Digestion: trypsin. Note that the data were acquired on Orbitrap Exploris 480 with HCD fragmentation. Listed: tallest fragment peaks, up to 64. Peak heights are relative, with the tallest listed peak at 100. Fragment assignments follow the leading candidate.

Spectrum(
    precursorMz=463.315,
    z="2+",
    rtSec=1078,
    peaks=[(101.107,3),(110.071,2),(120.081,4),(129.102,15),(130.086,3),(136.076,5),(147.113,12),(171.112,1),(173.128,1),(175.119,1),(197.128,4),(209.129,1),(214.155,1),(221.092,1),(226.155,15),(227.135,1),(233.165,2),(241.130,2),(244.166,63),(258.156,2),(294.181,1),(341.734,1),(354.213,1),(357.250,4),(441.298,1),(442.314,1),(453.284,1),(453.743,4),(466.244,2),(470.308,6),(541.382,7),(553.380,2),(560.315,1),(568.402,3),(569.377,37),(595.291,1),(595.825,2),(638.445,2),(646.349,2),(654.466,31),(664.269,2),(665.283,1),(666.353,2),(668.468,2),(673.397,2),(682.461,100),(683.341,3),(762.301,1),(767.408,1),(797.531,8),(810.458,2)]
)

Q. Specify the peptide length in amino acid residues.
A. A total of 8 residues.

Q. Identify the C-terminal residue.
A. Lysine, i.e. K.

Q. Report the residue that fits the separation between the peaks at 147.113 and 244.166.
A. The interval measures 97.053 and matches proline (P), residue mass 97.053.

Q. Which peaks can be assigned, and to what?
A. y(1) +K 147.113, y(2) +P 244.166, y(3) +L 357.250, y(6) +IVV 668.468, b(2) +TR 258.156, b(4) +IV 470.308, b(5) +V 569.377, b(6) +L 682.461, b(6)^2 341.734, y(1)-H2O 129.102, y(1)-NH3 130.086, y(2)-H2O 226.155, b(2)-NH3 241.130, b(3)-NH3 354.213, b(4)-NH3 453.284, a(4) 442.314, a(5) 541.382, a(6) 654.466, imm. K 101.107

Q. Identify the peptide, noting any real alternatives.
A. TRIVVLPK [almost certain, 99%]

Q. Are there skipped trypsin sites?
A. 1; cleavage was missed after R2.

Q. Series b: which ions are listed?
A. b2, b4, b5 and b6.

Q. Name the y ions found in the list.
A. y1, y2, y3 and y6.